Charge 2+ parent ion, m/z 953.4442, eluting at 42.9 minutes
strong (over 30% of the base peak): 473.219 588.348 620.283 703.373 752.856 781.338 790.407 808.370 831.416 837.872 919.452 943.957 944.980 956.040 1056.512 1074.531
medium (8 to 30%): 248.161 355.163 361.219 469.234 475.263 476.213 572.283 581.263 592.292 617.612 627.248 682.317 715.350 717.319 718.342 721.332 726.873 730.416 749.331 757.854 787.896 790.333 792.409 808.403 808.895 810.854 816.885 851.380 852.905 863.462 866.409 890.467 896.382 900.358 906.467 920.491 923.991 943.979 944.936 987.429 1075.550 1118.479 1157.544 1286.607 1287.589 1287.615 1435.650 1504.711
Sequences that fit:
1. C(+71.04)VQAFETHESDINSVR: 0.99
PTMs: propionamide on C1
Chemical formula: C79H124N24O29S
Calculated mass: 1904.8687 Da
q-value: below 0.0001
Protein match: Guanine nucleotide-binding protein subunit beta-5 (GNB5, O14775)
Observed mass: 1904.874 Da
Stretches of unproven order: S14-R16
Ions assigned: 588.348 = y5, 473.219 = b4, 1056.512 = y9, 620.283 = b5, 790.407 = y7, 919.452 = y8, 808.370 = y14-NH3 2+, 752.856 = y13 2+, 703.373 = y6, 749.331 = b6, 944.936 = prec-NH3 2+, 1157.544 = y10, 476.213 = QAFE internal, 816.885 = y14 2+, 1504.711 = y13, 1287.615 = y11 isotope, 475.263 = y4, 987.429 = b8, 721.332 = a6, 1286.607 = y11, 866.409 = y15 2+, 592.292 = a5, 361.219 = y3

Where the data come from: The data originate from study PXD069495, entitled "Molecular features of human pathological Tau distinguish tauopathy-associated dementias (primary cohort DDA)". Sample species: Homo sapiens. Sample conditions: material: cerebral cortex; clinical group: Alzheimer disease; extract: sarkosyl-insoluble fraction. Enzymatic digestion was performed using trypsin. What were the spectra measured on? timsTOF Pro.